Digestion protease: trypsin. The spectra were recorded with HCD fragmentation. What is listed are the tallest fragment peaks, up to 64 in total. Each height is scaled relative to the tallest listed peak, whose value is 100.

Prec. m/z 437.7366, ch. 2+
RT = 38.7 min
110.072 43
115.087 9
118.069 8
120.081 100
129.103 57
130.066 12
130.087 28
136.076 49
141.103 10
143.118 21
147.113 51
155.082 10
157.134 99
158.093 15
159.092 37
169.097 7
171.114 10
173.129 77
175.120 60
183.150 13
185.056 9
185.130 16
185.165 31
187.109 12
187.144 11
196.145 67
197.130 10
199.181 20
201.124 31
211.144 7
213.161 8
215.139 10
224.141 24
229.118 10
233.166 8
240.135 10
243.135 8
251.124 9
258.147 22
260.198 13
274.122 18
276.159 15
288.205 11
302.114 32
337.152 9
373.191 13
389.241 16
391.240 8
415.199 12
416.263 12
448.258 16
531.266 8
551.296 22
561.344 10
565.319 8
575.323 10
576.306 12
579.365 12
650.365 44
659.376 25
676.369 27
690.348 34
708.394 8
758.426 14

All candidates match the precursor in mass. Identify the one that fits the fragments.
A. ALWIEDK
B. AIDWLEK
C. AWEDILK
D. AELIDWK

B, sequence AIDWLEK.

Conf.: high
Annotation: y1-H2O = 129.103, y1-NH3 = 130.087, y1 = 147.113, a2 = 157.134, imm(W) = 159.092, b2 = 185.130, y2-H2O = 258.147, y2 = 276.159, y3 = 389.241, IDW internal = 415.199, y4 = 575.323, y5 = 690.348